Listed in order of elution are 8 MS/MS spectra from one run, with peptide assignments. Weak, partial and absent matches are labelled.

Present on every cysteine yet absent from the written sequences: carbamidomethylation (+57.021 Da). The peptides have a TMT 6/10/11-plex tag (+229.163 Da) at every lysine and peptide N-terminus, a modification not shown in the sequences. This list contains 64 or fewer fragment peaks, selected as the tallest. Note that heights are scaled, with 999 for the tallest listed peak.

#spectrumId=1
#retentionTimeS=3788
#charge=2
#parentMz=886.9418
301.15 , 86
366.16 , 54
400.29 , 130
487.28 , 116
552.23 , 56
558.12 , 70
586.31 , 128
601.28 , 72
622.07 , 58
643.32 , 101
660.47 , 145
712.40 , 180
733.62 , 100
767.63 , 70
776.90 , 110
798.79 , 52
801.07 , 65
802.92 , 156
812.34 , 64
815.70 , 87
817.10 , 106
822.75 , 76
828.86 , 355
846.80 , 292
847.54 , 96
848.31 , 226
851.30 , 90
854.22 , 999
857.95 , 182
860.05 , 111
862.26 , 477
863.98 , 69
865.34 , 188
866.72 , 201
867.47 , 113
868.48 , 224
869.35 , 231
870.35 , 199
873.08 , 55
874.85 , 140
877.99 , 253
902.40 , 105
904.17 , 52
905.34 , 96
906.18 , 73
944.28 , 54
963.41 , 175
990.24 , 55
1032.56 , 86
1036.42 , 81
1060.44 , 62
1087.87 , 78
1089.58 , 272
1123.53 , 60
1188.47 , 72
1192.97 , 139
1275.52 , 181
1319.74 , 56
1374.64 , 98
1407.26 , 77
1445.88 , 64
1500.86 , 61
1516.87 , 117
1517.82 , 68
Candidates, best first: {"AVSVGS(+79.97)QPSVFTER": "good", "AVSVGSQPS(+79.97)VFTER": "speculative"}
Mass error: -1.0 ppm; Explained intensity: 23%; Bond coverage: 7 of 13; Residues whose order the peaks leave open: Q7-V10, F11-R14
Peak labels, assuming the first: 552.23 = y4, 963.41 = y8, 301.15 = b1, 400.29 = b2, 487.28 = b3, 586.31 = b4, 643.32 = b5, 1032.56 = y9-H3PO4, 1089.58 = y10-H3PO4, 1188.47 = y11-H3PO4, 1275.52 = y12-H3PO4, 1374.64 = y13-H3PO4, 712.40 = b6-H3PO4, 1123.53 = b10-H3PO4, 1500.86 = b13-H3PO4, 877.99 = precursor-H2O²⁺

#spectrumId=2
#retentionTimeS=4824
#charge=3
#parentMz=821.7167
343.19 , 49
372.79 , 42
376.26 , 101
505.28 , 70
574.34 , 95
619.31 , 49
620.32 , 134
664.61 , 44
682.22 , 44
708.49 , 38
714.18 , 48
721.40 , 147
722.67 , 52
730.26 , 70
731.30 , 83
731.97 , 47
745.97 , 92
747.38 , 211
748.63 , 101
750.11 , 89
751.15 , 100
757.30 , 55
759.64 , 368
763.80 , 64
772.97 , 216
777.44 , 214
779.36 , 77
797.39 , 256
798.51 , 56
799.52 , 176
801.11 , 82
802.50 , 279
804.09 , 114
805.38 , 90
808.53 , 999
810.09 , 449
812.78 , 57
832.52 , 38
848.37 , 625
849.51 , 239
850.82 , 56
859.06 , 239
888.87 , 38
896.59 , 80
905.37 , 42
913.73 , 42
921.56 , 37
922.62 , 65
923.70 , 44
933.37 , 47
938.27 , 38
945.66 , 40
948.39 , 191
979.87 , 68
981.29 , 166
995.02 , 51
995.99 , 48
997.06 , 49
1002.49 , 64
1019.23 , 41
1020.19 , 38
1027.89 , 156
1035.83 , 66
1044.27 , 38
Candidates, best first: {"ELFQTPGPSEES(+79.97)MTDEK": "good", "ELFQTPGPS(+79.97)EESMTDEK": "speculative"}
Mass error: -1.9 ppm; Explained intensity: 55%; Bond coverage: 8 of 16; Residues whose order the peaks leave open: E1-F3, P6-G7, P8-M13
Peak labels, assuming the first: 376.26 = y1, 505.28 = y2, 620.32 = y3, 721.40 = y4, 731.30 = y10²⁺, 808.53 = y12²⁺, 859.06 = y13²⁺, 619.31 = b3, 747.38 = b4, 848.37 = b5, 1002.49 = b7, 979.87 = b15²⁺, 921.56 = y6-H3PO4, 799.52 = y12-H2O²⁺, 810.09 = y13-H3PO4²⁺, 797.39 = b12-H2O²⁺, 759.64 = y11²⁺ or y12-H3PO4²⁺, 849.51 = b5 M+1

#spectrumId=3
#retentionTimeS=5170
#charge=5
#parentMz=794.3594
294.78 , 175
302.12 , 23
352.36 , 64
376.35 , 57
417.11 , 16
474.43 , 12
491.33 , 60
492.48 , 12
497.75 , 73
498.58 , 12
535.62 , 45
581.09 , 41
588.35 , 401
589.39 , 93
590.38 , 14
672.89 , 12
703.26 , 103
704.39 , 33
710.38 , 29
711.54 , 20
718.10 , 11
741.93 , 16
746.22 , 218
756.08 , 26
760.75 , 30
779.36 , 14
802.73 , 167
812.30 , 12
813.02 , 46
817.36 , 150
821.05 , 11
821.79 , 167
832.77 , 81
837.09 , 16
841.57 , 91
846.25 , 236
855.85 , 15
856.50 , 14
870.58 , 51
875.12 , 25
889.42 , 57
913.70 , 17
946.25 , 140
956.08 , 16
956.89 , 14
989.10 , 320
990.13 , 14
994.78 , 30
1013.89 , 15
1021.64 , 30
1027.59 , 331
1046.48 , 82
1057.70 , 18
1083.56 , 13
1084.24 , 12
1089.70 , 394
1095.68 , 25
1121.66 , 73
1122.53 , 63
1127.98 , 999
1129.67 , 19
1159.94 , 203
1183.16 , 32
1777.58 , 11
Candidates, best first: {"MLPHAPGVQMQAIPEDAVHEDS(+79.97)GDEDGEDPDK": "good"}
Mass error: -2.2 ppm; Explained intensity: 45%; Bond coverage: 12 of 31; Residues whose order the peaks leave open: M1-Q9, M10-Q11, P14-D24
Peak labels: 376.35 = y1, 491.33 = y2, 588.35 = y3, 294.78 = y3²⁺, 703.26 = y4, 352.36 = y4²⁺, 889.42 = y6, 1183.16 = y19²⁺, 581.09 = b9²⁺, 710.38 = b11²⁺, 746.22 = b12²⁺, 802.73 = b13²⁺, 946.25 = b24³⁺, 989.10 = b25³⁺, 1027.59 = b26³⁺, 1046.48 = b27³⁺, 875.12 = b23-H3PO4³⁺, 994.78 = b26-H3PO4³⁺, 832.77 = b21³⁺ or y5, 492.48 = y2 M+1, 589.39 = y3 M+1, 704.39 = y4 M+1

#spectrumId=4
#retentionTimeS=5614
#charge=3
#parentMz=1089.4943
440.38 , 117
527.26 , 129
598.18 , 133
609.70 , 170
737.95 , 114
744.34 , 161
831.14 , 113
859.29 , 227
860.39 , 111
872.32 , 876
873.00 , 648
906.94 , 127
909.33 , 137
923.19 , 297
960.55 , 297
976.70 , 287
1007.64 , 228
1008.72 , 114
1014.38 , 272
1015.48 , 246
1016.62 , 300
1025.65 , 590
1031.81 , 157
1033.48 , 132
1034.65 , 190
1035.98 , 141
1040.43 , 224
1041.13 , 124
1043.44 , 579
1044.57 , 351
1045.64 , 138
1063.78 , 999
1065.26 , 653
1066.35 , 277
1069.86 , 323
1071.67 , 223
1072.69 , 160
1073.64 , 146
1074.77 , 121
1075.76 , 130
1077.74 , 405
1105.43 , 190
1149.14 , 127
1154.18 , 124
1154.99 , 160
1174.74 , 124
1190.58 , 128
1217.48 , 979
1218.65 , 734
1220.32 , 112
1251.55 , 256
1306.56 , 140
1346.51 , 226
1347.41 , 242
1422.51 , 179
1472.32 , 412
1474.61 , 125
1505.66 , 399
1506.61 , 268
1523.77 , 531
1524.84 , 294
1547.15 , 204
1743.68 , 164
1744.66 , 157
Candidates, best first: {"AIGSGESET(+79.97)PPSTPTAQEPSSSGGFEFFR": "tentative", "AIGSGES(+79.97)ETPPSTPTAQEPSSSGGFEFFR": "speculative"}
Peak labels, assuming the first: 598.18 = y4, 859.29 = y7, 1033.48 = y9, 1217.48 = y11, 1346.51 = y12, 1474.61 = y13, 737.95 = y13²⁺, 1743.68 = y16, 872.32 = y16²⁺, 923.19 = y17²⁺, 1063.78 = y20²⁺, 1154.18 = y21²⁺, 744.34 = b6, 960.55 = b8, 1422.51 = b12, 1523.77 = b13, 1025.65 = b18²⁺, 1547.15 = b28²⁺, 1043.44 = b9-H3PO4, 1505.66 = b13-H2O, 976.70 = b18-H3PO4²⁺, 1016.62 = b18-H2O²⁺, 1065.26 = b19-H2O²⁺, 860.39 = y7 M+1, 1044.57 = b9-H3PO4 M+1, 1506.61 = b13-H2O M+1, 1524.84 = b13 M+1, 1744.66 = y16 M+1

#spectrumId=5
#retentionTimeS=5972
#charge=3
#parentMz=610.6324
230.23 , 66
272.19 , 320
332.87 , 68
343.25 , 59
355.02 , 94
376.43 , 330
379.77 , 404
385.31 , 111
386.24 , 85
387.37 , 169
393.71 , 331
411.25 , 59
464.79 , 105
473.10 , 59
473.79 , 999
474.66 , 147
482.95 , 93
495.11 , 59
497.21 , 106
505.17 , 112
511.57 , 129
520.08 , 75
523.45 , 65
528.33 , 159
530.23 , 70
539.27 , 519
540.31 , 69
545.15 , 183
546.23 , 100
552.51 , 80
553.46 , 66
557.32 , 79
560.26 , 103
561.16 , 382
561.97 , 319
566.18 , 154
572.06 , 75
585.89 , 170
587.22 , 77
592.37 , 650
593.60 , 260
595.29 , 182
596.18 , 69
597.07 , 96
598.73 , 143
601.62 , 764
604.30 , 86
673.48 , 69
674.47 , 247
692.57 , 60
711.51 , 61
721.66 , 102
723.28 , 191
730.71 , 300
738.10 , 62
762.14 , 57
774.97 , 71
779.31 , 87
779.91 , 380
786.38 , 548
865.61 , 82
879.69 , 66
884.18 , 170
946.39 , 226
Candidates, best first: {"GVSMS(+79.97)LPSS(+79.97)PLLPR": "good", "GVS(+79.97)MSLPSS(+79.97)PLLPR": "speculative"}
Mass error: -0.5 ppm; Explained intensity: 38%; Bond coverage: 8 of 13; Residues whose order the peaks leave open: G1-S3, P7-S8, P10-L11, P13-R14
Peak labels, assuming the first: 272.19 = y2, 385.31 = y3, 595.29 = y5, 762.14 = y6, 946.39 = y8, 473.79 = y8²⁺, 530.23 = y9²⁺, 473.10 = b3, 604.30 = b4, 884.18 = b6, 779.91 = b12²⁺, 332.87 = y6-H3PO4²⁺, 376.43 = y7-H3PO4²⁺, 464.79 = y8-H2O²⁺, 786.38 = b6-H3PO4, 674.47 = b11-H3PO4²⁺, 730.71 = b12-H3PO4²⁺, 779.31 = b13-H3PO4²⁺, 596.18 = y5 M+1

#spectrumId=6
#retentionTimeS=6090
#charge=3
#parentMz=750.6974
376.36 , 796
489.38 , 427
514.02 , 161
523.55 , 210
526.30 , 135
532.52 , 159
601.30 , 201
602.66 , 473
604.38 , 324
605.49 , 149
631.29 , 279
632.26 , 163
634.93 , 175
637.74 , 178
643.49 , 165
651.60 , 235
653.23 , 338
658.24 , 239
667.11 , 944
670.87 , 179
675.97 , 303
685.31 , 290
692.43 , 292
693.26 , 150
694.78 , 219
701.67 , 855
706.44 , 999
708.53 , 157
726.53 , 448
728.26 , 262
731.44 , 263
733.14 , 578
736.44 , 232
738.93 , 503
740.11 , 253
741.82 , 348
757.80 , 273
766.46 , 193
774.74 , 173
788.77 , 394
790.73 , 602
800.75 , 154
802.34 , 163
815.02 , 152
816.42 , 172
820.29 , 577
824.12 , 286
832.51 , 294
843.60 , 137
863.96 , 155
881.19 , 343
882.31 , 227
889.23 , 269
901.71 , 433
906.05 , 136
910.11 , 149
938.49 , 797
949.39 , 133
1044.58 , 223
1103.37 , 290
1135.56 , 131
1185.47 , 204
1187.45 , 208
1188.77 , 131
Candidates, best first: {"IDINMS(+79.97)GFNETDDLK": "firm"}
Mass error: +0.5 ppm; Explained intensity: 31%; Bond coverage: 9 of 14; Residues whose order the peaks leave open: I1-N4, S6-F8
Peak labels: 376.36 = y1, 489.38 = y2, 604.38 = y3, 820.29 = y5, 949.39 = y6, 532.52 = y7²⁺, 685.31 = b4, 816.42 = b5, 1187.45 = b8, 651.60 = b9²⁺, 766.46 = b11²⁺, 824.12 = b12²⁺, 881.19 = b13²⁺, 667.11 = b10-H3PO4²⁺, 815.02 = b12-H2O²⁺, 832.51 = b13-H3PO4²⁺, 889.23 = b14-H3PO4²⁺, 605.49 = y3 M+1

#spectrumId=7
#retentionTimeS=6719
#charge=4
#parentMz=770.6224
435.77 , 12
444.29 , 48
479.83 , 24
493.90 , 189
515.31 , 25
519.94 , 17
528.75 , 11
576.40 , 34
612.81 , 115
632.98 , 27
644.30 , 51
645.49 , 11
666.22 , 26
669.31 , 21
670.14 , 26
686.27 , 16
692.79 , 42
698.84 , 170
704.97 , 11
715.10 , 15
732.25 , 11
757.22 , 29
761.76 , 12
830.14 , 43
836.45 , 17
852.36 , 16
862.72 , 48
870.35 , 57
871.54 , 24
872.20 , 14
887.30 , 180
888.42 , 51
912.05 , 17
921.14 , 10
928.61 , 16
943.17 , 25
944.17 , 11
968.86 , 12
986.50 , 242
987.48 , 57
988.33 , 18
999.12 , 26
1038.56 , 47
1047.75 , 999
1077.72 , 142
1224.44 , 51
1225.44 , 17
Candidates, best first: {"WVEENVPSSVTDVALPALLDS(+79.97)DEER": "firm"}
Mass error: -1.1 ppm; Explained intensity: 71%; Bond coverage: 7 of 24; Residues whose order the peaks leave open: W1-E3, E4-N5, P7-A14, P16-L18, D20-R25
Peak labels: 830.14 = y6, 943.17 = y7, 1224.44 = y10, 612.81 = y10²⁺, 669.31 = y11²⁺, 1047.75 = y19²⁺, 644.30 = b3, 887.30 = b5, 986.50 = b6, 493.90 = b6²⁺, 732.25 = y6-H3PO4, 479.83 = y8-H3PO4²⁺, 870.35 = b5-NH3, 645.49 = b3 M+1, 871.54 = b5-NH3 M+1, 888.42 = b5 M+1, 944.17 = y7 M+1, 987.48 = b6 M+1, 1225.44 = y10 M+1

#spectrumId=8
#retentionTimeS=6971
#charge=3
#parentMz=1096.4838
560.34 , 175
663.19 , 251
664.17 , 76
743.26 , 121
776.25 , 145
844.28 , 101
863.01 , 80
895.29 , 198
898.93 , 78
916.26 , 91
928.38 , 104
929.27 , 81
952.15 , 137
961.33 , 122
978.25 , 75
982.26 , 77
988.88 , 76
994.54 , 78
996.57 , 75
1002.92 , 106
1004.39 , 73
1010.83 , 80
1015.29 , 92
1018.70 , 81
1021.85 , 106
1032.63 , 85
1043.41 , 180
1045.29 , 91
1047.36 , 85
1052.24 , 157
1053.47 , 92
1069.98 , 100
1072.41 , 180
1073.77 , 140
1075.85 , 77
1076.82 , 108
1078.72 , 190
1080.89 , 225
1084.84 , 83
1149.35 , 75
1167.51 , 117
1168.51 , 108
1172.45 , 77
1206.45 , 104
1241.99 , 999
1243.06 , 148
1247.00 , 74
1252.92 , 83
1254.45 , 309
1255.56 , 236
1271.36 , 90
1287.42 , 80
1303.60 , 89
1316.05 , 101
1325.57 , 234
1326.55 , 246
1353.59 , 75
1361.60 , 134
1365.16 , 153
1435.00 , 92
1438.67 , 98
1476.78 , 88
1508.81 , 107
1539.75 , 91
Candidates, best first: {"ASGDGES(+79.97)LDEDSEFTLASDFEIGHFFR": "good", "AS(+79.97)GDGESLDEDSEFTLASDFEIGHFFR": "speculative"}
Mass error: +3.4 ppm; Explained intensity: 37%; Bond coverage: 13 of 26; Residues whose order the peaks leave open: S2-D4, G5-E6, S7-D9, E10-D11, S12-E13, D19-E21, G23-R27
Peak labels, assuming the first: 663.19 = y5, 776.25 = y6, 1167.51 = y9, 1254.45 = y10, 1325.57 = y11, 1438.67 = y12, 1539.75 = y13, 844.28 = y14²⁺, 952.15 = y16²⁺, 1073.77 = y18²⁺, 1271.36 = y21²⁺, 996.57 = y26³⁺, 560.34 = b4, 982.26 = b16²⁺, 1149.35 = y9-H2O, 895.29 = b7-H2O, 928.38 = b8-H3PO4, 1043.41 = b9-H3PO4, 1172.45 = b10-H3PO4, 1287.42 = b11-H3PO4, 664.17 = y5 M+1, 1168.51 = y9 M+1, 1255.56 = y10 M+1

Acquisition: The analysed material came from Homo sapiens. Experimental condition: strain: HEK293T; material: cells; extract: phosphopeptide enrichment (Fe-NTA); fraction: 5. Protease used: trypsin. Measured on Orbitrap Fusion Lumos (CID). MS2 resolution: low (0.5 m/z tolerance).